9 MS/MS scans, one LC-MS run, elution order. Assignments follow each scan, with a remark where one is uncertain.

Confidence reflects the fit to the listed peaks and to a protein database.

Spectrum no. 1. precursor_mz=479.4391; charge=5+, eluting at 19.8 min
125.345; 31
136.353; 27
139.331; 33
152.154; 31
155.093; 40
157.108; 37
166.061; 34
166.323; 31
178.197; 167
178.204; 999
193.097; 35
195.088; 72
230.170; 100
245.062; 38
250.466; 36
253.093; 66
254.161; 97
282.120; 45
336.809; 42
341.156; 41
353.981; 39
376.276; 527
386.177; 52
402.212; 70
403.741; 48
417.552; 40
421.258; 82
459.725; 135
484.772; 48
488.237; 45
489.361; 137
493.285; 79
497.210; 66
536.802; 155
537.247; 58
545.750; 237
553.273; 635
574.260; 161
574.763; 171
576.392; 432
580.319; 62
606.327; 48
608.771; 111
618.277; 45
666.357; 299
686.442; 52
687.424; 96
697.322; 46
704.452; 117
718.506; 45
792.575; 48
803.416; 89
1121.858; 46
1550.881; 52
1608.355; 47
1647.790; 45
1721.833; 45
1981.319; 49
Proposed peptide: RPPSDIHDGDGSSSSGHQSLK(tmt) [very strong]
Calculated monoisotopic mass: 2392.1570 Da
Bonds covered: 16 of 20
Organism: Mus musculus
Assignments: 195.088 [internal GH], 230.170 [cleaved tag], 253.093 [internal HD], 254.161 [b2], 282.120 [internal SGH], 376.276 [y1], 402.212 [b7++], 421.258 [y5++], 459.725 [b8++], 484.772 [y7-NH3++], 488.237 [b9++], 489.361 [y2], 493.285 [y7++], 536.802 [y8++], 545.750 [b10++], 553.273 [b5], 574.260 [b11++], 574.763 [b11++ isotope], 576.392 [y3], 580.319 [y9++], 608.771 [b12-H2O++], 666.357 [b6], 686.442 [y4-H2O], 687.424 [y4-NH3], 704.452 [y4], 803.416 [b7]

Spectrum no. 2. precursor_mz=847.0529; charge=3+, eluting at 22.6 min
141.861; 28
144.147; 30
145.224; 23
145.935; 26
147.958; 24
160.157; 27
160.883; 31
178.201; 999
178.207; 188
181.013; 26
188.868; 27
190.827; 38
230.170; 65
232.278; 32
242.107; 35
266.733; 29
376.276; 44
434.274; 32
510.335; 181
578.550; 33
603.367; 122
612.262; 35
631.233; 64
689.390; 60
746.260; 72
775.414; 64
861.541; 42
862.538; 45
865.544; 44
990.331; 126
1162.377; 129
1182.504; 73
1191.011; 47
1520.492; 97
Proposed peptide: ERDDDDEDGDGDADGATGK(tmt)K(tmt) [strong]
Calculated monoisotopic mass: 2538.1360 Da
Bonds covered: 7 of 19
Organism: Mus musculus
Assignments: 230.170 [cleaved tag], 376.276 [y1], 510.335 [y6++], 603.367 [y8++], 631.233 [b5], 689.390 [y10++], 746.260 [b6], 775.414 [y12++], 990.331 [b8], 1162.377 [b10], 1520.492 [b14]

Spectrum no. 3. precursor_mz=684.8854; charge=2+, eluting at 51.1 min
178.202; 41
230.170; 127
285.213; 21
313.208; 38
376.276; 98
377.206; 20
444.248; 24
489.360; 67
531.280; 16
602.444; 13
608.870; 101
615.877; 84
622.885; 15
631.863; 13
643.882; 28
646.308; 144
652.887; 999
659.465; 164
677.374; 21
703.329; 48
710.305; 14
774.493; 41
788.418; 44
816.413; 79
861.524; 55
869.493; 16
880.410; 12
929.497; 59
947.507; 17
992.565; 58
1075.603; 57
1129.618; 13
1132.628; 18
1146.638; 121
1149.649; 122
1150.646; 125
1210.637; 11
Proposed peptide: (tmt)-M(ox)MSN(deam)GILK(tmt) [very strong]
Calculated monoisotopic mass: 1367.7558 Da
Bonds covered: 7 of 7
Assignments: 230.170 [cleaved tag], 376.276 [y1], 377.206 [b1], 444.248 [b2-CH4SO], 489.360 [y2], 531.280 [b3-CH4SO], 602.444 [y3], 646.308 [b4-CH4SO], 652.887 [prec-CH4SO++], 659.465 [y4], 703.329 [b5-CH4SO], 710.305 [b4], 774.493 [y5], 816.413 [b6-CH4SO], 861.524 [y6], 880.410 [b6], 929.497 [b7-CH4SO], 992.565 [y7]

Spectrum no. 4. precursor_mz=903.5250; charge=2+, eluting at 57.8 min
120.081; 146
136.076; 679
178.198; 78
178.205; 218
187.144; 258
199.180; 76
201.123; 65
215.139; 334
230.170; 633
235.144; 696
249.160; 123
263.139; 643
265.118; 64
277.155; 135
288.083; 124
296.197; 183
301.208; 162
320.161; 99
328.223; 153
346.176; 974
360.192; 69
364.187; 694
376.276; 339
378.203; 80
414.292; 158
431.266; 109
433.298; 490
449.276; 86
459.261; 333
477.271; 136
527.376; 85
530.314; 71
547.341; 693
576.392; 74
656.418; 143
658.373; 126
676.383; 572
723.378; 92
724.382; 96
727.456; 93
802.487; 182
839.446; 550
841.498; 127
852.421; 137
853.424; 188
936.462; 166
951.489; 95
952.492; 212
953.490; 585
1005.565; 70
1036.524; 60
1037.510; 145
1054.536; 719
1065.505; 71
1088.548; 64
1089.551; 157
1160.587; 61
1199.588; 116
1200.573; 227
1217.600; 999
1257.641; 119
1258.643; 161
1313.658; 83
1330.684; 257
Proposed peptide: (tmt)-AILEANYPETVK(tmt) [strong]
Calculated monoisotopic mass: 1805.0340 Da
Bonds covered: 9 of 11
Organism: Mus musculus
Assignments: 136.076 [immonium Y], 230.170 [cleaved tag], 301.208 [b1], 376.276 [y1], 414.292 [b2], 527.376 [b3], 576.392 [y3], 656.418 [b4], 727.456 [b5], 802.487 [y5], 841.498 [b6]

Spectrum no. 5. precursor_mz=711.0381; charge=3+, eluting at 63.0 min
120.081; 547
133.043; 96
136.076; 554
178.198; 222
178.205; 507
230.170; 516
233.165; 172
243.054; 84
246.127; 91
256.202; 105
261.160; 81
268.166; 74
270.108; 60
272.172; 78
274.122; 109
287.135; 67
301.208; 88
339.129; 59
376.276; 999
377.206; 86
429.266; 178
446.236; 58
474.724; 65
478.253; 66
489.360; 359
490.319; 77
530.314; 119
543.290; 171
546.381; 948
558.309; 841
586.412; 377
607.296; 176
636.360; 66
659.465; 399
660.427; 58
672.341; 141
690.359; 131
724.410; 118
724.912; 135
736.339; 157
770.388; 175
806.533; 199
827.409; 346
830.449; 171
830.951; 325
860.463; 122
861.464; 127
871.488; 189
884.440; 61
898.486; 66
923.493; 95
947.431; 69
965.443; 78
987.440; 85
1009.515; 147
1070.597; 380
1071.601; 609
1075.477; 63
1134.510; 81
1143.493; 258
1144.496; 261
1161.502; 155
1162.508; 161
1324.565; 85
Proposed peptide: (tmt)-AQEPN(deam)GC(cam)SSYFLGIK(tmt) isolated at M+1 [strong]
Calculated monoisotopic mass: 2129.0869 Da
Bonds covered: 12 of 14
Organism: Mus musculus
Assignments: 120.081 [immonium F], 133.043 [immonium C(cam)], 136.076 [immonium Y], 230.170 [cleaved tag], 233.165 [internal FL-CO], 261.160 [internal FL], 270.108 [internal PN(deam)G], 301.208 [b1], 376.276 [y1], 429.266 [b2], 489.360 [y2], 530.314 [a3], 546.381 [y3], 558.309 [b3], 659.465 [y4], 672.341 [y10-NH3++], 770.388 [b5], 806.533 [y5], 827.409 [b6], 987.440 [b7], 1143.493 [b9-H2O], 1144.496 [b9-H2O isotope], 1161.502 [b9], 1162.508 [b9 isotope], 1324.565 [b10]

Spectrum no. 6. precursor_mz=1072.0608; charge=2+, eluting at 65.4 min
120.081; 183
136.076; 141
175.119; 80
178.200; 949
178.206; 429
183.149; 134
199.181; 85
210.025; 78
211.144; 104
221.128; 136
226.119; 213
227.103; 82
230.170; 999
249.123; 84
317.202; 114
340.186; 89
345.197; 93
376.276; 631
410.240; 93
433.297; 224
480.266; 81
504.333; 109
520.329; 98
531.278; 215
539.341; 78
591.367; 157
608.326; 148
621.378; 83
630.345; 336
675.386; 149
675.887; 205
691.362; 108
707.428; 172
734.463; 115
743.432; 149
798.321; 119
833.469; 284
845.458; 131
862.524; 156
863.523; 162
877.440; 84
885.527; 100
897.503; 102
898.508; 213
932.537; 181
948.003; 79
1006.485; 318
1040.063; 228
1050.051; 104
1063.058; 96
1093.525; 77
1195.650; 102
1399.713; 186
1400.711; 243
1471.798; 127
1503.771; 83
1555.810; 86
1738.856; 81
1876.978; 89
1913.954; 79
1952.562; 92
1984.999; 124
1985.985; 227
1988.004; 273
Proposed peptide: (tmt)-SYQM(ox)WEPLELTSGK(tmt) [strong]
Calculated monoisotopic mass: 2142.1073 Da
Bonds covered: 8 of 13
Assignments: 136.076 [immonium Y], 230.170 [cleaved tag], 317.202 [b1], 376.276 [y1], 433.297 [y2], 480.266 [b2], 520.329 [y3], 608.326 [b3], 621.378 [y4], 691.362 [b4-CH4SO], 734.463 [y5], 877.440 [b5-CH4SO], 1006.485 [b6-CH4SO], 1040.063 [prec-CH4SO++], 1063.058 [prec-H2O++], 1471.798 [y11-CH4SO]

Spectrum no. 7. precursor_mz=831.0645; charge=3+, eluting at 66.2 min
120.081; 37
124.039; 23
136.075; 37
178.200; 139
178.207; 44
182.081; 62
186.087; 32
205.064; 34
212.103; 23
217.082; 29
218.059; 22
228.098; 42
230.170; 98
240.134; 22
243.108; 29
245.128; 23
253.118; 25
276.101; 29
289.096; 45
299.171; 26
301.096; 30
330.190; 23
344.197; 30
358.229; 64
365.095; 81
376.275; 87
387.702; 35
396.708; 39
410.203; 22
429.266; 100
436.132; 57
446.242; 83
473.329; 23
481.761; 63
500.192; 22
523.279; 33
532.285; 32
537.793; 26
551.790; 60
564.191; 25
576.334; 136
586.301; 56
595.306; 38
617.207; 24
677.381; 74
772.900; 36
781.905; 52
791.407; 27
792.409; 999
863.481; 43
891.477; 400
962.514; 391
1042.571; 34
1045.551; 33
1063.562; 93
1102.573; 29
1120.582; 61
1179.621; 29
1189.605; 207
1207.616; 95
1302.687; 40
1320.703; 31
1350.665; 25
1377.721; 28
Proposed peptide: (tmt)-QAFTDVATGSLGQGLGAAC(cam)GM(ox)AY [very strong]
Calculated monoisotopic mass: 2490.1722 Da
Bonds covered: 15 of 22
Organism: Mus musculus
Assignments: 120.081 [immonium F], 136.075 [immonium Y], 182.081 [y1], 186.087 [internal GQ], 205.064 [internal GM(ox)], 217.082 [internal TD], 218.059 [internal C(cam)G], 230.170 [cleaved tag], 243.108 [internal GQG], 253.118 [y2], 276.101 [internal GM(ox)A], 289.096 [internal AC(cam)G], 299.171 [internal LGQ], 358.229 [b1], 365.095 [internal C(cam)GM(ox)], 429.266 [b2], 436.132 [internal AC(cam)GM(ox)], 576.334 [b3], 617.207 [y5], 677.381 [b4], 792.409 [b5], 863.481 [a6], 891.477 [b6], 962.514 [b7], 1045.551 [b8-H2O], 1063.562 [b8], 1102.573 [b9-H2O], 1120.582 [b9], 1179.621 [a10], 1189.605 [b10-H2O], 1207.616 [b10], 1302.687 [b11-H2O], 1320.703 [b11], 1377.721 [b12]

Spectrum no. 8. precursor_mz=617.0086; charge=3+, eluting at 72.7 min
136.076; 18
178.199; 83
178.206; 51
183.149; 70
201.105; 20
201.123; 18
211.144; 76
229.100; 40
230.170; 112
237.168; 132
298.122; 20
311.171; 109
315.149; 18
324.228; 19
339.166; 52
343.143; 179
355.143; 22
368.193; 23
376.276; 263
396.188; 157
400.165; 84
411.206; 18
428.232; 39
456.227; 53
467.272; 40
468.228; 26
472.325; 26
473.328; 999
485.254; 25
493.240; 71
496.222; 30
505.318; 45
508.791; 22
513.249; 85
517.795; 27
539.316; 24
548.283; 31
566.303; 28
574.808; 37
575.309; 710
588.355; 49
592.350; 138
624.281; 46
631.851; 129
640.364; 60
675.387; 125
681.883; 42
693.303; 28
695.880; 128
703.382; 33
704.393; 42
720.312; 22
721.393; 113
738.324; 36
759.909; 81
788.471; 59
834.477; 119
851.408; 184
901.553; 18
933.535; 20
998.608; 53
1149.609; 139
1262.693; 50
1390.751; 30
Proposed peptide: no confident match

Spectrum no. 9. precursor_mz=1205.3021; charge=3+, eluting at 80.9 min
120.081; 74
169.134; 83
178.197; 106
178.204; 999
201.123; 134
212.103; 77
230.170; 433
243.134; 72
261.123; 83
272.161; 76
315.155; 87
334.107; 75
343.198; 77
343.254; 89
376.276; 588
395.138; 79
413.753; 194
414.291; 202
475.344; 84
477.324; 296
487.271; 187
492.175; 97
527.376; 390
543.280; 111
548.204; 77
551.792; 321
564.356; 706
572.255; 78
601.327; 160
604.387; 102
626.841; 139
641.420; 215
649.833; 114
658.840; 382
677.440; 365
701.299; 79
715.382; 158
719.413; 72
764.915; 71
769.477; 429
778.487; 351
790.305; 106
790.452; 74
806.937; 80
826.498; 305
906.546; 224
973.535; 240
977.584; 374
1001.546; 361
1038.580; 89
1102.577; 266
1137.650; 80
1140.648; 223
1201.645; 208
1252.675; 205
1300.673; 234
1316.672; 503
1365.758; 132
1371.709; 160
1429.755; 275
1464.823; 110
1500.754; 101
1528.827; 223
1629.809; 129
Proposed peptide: (tmt)-LAINQGM(ox)EVDLVTGLAIEEAC(cam)YAQTISTK(tmt) isolated at M+1 [very strong]
Calculated monoisotopic mass: 3611.8832 Da
Bonds covered: 24 of 28
Organism: Mus musculus
Assignments: 201.123 [internal VT], 230.170 [cleaved tag], 243.134 [internal IE], 272.161 [internal TGL], 334.107 [internal GM(ox)E], 343.198 [internal QTI], 343.254 [b1], 376.276 [y1], 395.138 [internal AC(cam)Y], 414.291 [b2], 477.324 [y2], 527.376 [b3], 564.356 [y3], 641.420 [b4], 677.440 [y4], 769.477 [b5], 778.487 [y5], 826.498 [b6], 906.546 [y6], 973.535 [b7], 977.584 [y7], 1038.580 [b8-CH4SO], 1102.577 [b8], 1137.650 [b9-CH4SO], 1140.648 [y8], 1201.645 [b9], 1252.675 [b10-CH4SO], 1300.673 [y9], 1316.672 [b10], 1365.758 [b11-CH4SO], 1371.709 [y10], 1429.755 [b11], 1464.823 [b12-CH4SO], 1500.754 [y11], 1528.827 [b12], 1629.809 [y12]

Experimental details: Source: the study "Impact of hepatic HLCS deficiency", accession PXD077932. Material from Mus musculus was analysed. Study of how liver-specific loss of the biotin ligase Hlcs, which removes all biotin-dependent carboxylation, changes the liver proteome. Livers of 24 h fasted Hlcs floxed mice injected with eGFP (control) or iCre virus were pooled in one TMT 10-plex set and fractionated into 24 fractions. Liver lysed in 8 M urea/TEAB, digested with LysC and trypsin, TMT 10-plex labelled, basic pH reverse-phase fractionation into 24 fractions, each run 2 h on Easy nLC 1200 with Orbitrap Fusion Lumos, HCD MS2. The sample: run type: fraction series; material: liver; genotype: Hlcs floxed; time: 24 h fasted; tmt mix: eGFP-injected control and iCre-injected Hlcs liver knockout; fraction: 5. For digestion, trypsin was used. Instrument: Orbitrap Fusion Lumos; fragmentation: HCD.